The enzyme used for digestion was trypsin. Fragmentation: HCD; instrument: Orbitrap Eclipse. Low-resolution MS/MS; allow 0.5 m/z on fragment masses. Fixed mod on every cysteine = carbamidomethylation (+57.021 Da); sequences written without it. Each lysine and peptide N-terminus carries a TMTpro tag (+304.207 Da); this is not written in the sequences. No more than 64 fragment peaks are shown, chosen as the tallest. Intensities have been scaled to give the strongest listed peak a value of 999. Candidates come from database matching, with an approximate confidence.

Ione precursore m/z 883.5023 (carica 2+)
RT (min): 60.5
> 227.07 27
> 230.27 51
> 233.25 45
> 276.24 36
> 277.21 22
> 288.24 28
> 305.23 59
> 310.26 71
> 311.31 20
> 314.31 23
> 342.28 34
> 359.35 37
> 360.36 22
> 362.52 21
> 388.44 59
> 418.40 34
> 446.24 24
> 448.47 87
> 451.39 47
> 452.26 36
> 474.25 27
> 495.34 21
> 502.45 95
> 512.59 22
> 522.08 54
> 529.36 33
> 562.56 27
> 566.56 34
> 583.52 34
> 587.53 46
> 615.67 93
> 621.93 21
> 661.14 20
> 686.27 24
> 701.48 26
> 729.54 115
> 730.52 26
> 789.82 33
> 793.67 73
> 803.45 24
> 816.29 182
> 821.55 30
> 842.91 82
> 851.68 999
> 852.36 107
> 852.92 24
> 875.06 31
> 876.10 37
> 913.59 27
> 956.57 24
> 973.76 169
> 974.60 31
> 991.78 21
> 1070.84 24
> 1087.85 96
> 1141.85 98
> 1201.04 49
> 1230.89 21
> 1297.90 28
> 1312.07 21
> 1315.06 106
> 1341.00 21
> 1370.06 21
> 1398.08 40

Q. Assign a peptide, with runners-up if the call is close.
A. {"M(ox)NLNPSFLGIALR": "99%"}

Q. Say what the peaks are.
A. 288.24 [y2]; 359.35 [y3]; 512.59 [y5-NH3]; 529.36 [y5]; 566.56 [b2]; 789.82 [y7]; 793.67 [b4]; 973.76 [y9]; 974.60 [y9 isotope]; 1070.84 [y10-NH3]; 1087.85 [y10]; 1201.04 [y11]; 1297.90 [y12-NH3]; 1315.06 [y12]

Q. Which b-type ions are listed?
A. b2 and b4.